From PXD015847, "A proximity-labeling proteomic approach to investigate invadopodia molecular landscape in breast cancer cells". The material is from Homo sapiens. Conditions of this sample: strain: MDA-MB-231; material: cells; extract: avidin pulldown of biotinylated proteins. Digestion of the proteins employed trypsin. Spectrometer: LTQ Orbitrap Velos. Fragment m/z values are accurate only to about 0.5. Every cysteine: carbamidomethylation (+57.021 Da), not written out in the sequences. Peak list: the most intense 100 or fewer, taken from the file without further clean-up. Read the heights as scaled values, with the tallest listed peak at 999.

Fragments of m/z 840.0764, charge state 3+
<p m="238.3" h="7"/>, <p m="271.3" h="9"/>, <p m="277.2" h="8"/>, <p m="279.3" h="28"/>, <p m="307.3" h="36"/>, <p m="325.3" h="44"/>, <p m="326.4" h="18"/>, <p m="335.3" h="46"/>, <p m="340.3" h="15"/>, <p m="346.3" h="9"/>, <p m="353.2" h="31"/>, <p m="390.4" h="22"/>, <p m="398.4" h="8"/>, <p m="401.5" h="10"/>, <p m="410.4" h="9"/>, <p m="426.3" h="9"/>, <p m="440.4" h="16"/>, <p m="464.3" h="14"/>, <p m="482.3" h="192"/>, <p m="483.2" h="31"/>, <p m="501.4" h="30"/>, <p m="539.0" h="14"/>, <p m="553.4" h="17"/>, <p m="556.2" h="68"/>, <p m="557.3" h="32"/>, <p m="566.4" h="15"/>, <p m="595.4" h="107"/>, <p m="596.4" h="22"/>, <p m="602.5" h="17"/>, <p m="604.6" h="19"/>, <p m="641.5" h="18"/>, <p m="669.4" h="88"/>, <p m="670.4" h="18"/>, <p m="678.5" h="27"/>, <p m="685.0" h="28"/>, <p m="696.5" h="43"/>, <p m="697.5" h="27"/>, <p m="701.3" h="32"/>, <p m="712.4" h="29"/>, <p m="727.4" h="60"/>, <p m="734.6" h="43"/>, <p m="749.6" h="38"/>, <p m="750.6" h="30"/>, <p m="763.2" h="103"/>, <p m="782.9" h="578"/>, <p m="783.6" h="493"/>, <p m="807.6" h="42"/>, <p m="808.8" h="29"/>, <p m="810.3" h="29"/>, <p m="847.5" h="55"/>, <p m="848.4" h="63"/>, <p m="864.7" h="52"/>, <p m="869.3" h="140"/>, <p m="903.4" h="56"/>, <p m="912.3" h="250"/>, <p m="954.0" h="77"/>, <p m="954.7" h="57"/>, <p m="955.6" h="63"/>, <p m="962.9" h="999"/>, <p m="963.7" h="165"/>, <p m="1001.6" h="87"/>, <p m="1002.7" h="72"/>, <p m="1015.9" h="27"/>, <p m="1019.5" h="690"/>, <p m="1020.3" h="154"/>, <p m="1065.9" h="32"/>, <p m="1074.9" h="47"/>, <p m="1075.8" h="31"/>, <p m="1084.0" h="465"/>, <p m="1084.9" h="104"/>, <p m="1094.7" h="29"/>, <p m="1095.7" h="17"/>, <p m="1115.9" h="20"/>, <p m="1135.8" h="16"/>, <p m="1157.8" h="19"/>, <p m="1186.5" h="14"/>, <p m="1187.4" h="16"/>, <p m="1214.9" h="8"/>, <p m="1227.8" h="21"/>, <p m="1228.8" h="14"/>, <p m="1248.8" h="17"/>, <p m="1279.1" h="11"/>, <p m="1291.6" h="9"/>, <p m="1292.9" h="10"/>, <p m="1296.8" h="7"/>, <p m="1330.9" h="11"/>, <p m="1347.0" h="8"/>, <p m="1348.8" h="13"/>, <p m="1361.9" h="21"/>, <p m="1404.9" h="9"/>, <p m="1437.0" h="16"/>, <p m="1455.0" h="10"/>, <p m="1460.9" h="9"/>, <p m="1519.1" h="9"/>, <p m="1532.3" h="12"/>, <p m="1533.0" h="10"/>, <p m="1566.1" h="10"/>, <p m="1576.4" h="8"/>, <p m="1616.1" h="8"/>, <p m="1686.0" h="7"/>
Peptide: (ac)-YFEITEEPPYIHFLNTFTSK (prob. 0.85)
Mods: acetylation on the N-terminus | Chemical formula: C121H168N24O35 | Calculated monoisotopic mass: 2517.2104 Da | Matched intensity: 43% | Bond coverage: 7 of 19 | Source protein: Coronin-1B (CORO1B, Q9BR76) | Residues: 294-313 | Organism: Homo sapiens | Order not fixed by the main ion series: Y1-F2, E3-I4, P9-I11, H12-K20
Peak labels: 1094.7 is y(9), 734.6 is y(12)(2+) +PYI, 782.9 is y(13)(2+) +P, 847.5 is y(14)(2+) +E, 912.3 is y(15)(2+) +E, 962.9 is y(16)(2+) +T, 1084.0 is y(18)(2+) +EI, 353.2 is b(2) +(ac)-YF, 595.4 is b(4) +EI, 696.5 is b(5) +T, 807.6 is b(6)-H2O, 325.3 is a(2), 482.3 is y(4) or b(3), 596.4 is b(4) 13C, 1095.7 is y(9) 13C